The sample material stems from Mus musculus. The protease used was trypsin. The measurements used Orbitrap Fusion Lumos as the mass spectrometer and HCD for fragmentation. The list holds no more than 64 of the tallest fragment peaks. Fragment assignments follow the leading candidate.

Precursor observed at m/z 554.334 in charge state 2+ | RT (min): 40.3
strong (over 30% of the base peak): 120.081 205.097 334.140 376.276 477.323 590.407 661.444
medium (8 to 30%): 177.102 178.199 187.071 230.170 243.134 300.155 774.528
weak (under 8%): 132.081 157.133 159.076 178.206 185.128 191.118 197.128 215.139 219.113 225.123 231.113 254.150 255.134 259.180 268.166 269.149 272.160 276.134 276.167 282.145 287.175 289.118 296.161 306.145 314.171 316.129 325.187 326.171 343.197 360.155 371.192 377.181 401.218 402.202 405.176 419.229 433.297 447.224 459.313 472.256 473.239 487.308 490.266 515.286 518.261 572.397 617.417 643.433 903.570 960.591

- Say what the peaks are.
  - immonium F, 120.081
- int(LA-28), 157.133
- int(GE-28), 159.076
- a2, 177.102
- int(LA), 185.128
- int(GE), 187.071
- int(LT-18), 197.128
- b2, 205.097
- int(LT), 215.139
- int(EL-18), 225.123
- whole tag, 230.170
- int(EL), 243.134
- int(GEL-18), 282.145
- int(ELA-18), 296.161
- int(GEL), 300.155
- a3, 306.145
- int(ELA), 314.171
- b3-18, 316.129
- b3, 334.140
- int(GELA), 371.192
- y1, 376.276
- a4, 419.229
- b4, 447.224
- y2-18, 459.313
- y2, 477.323
- a5, 490.266
- b5, 518.261
- y3-18, 572.397
- y3, 590.407
- y4-18, 643.433
- y4, 661.444
- y5, 774.528
- y6, 903.570
- y7, 960.591

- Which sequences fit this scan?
  FGELALTK[+229.1629] (confident)

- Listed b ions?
  b2, b3, b4 and b5.

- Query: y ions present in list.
  y1, y2, y3, y4, y5, y6 and y7.